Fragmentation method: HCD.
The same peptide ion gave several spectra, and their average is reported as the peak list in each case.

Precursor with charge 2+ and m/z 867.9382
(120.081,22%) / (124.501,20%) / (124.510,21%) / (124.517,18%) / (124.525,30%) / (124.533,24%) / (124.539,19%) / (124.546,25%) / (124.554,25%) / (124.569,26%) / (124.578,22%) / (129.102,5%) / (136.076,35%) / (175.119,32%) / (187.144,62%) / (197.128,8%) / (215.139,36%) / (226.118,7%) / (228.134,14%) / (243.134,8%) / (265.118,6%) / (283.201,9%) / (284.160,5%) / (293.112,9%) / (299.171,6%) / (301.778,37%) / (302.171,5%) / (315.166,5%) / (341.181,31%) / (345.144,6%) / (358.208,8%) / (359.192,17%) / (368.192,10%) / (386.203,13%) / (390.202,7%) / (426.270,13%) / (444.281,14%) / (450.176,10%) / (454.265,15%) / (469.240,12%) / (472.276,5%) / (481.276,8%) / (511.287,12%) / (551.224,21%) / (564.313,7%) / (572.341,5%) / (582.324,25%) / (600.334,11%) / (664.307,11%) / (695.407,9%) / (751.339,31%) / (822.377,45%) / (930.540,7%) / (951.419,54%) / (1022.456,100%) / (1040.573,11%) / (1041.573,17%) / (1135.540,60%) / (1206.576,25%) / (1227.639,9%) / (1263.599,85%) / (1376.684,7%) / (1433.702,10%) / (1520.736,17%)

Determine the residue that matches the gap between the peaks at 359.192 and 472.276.
Observed difference: 113.084. Matching residue: leucine or isoleucine (L/I). Residue mass: 113.084.

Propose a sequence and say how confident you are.
1. TLSGLGALAEASLTC(+57.02)DR (0.99)

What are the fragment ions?
175.119	y1
187.144	a2
197.128	b2-H2O
215.139	b2
228.134	internal-GLG
284.160	b3-H2O
299.171	internal-GLGA
302.171	b3
315.166	internal-SGLG
341.181	b4-H2O
359.192	b4
444.281	a5
450.176	y3
454.265	b5-H2O
472.276	b5
511.287	b6-H2O
551.224	y4
572.341	a7
582.324	b7-H2O
600.334	b7
664.307	y5
695.407	b8-H2O
751.339	y6
822.377	y7
951.419	y8
1022.456	y9
1135.540	y10
1206.576	y11
1263.599	y12
1376.684	y13
1433.702	y14
1520.736	y15